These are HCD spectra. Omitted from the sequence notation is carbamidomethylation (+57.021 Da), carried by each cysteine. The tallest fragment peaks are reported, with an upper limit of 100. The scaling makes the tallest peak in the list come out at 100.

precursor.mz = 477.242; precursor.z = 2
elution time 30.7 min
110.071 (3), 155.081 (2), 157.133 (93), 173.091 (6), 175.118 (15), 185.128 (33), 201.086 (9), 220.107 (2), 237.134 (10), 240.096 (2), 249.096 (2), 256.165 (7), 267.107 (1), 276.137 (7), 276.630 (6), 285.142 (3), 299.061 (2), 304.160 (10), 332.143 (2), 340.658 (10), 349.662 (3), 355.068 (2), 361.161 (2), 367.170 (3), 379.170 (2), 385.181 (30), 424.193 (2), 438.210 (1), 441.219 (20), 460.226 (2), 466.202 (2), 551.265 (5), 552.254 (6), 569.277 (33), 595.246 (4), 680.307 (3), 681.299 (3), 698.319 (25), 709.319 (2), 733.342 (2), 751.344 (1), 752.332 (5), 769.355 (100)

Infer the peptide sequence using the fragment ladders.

The precursor sits at m/z 477.242 with charge 2+, so the neutral mass is 952.469 Da.

y-ion ladder, read starting at the C-terminus, from H2O plus a proton (19.018):
y1 175.118: +156.100 = R
y2 304.160: +129.042 = E
y3 441.219: +137.059 = H
y4 569.277: +128.058 = Q
y5 698.319: +129.042 = E
y6 769.355: +71.036 = A
Whole peptide (MH+) minus the last y ion: 184.12 = maybe A + L/I; order not shown

The b series is read from the N-terminus and starts from a proton (1.007):
b2 185.128: +184.121 = maybe A + L/I; order not shown
b3 256.165: +71.037 = A

Result: (184.121 Da)AEQHER, incomplete where a mass is shown.

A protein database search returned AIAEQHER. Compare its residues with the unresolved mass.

- AI: calculated 184.121, observed 184.121
Whole peptide: calculated 952.473 Da, measured 952.469.

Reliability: confident, 99%
Fragment annotation:
110.071,immonium H
157.133,a2
173.091,internal-AE-28
175.118,y1
185.128,b2
201.086,internal-AE
249.096,internal-HE-18
256.165,b3
267.107,internal-HE
276.137,y4-18^2+
276.630,y4-17^2+
285.142,y4^2+
304.160,y2
340.658,y5-18^2+
349.662,y5^2+
385.181,y6^2+
424.193,y3-17
441.219,y3
466.202,internal-AEQH
551.265,y4-18
552.254,y4-17
569.277,y4
680.307,y5-18
681.299,y5-17
698.319,y5
751.344,y6-18
752.332,y6-17
769.355,y6